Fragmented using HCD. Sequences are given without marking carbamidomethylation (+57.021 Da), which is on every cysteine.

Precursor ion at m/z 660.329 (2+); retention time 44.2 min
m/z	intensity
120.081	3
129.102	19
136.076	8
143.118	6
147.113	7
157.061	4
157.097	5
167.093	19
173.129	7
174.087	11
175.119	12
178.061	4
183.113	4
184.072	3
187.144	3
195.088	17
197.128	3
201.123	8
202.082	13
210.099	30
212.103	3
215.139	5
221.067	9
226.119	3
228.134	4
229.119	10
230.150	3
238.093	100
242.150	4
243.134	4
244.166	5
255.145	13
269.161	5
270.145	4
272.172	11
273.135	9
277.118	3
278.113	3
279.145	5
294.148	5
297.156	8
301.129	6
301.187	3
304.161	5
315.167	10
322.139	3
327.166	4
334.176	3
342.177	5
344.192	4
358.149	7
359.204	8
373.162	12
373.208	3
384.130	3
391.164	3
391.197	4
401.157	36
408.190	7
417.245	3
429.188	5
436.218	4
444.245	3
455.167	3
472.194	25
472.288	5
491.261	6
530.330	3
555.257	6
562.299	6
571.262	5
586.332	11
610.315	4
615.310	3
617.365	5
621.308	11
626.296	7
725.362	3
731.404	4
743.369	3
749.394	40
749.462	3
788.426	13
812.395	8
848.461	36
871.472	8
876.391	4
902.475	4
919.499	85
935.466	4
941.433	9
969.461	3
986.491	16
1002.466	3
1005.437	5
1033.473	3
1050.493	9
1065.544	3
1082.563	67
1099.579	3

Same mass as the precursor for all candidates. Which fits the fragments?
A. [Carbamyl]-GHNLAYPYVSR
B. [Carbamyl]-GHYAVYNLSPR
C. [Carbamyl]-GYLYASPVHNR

Answer B: [Carbamyl]-GHYAVYNLSPR. The b and y ions that match come to 4 for A, 14 for B and 2 for C.

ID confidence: confident, 99%
Fragment annotation: immonium Y = 136.076 | internal LS-CO = 173.129 | y(1) = 175.119 | internal LS-H2O = 183.113 | internal LS = 201.123 | a(2) = 210.099 | internal NL = 228.134 | b(2) = 238.093 | y(2)-NH3 = 255.145 | y(2) = 272.172 | internal HY-CO = 273.135 | internal YN = 278.113 | internal NLS-H2O = 297.156 | internal HY = 301.129 | internal NLS = 315.167 | internal YAV = 334.176 | y(3)-NH3 = 342.177 | y(3) = 359.204 | a(3) = 373.162 | internal YNL = 391.197 | b(3) = 401.157 | b(4) = 472.194 | y(4) = 472.288 | b(5) = 571.262 | y(5) = 586.332 | y(10)^2+ = 610.315 | y(6) = 749.394 | y(7) = 848.461 | y(8)-NH3 = 902.475 | y(8) = 919.499 | y(9)-NH3 = 1065.544 | y(9) = 1082.563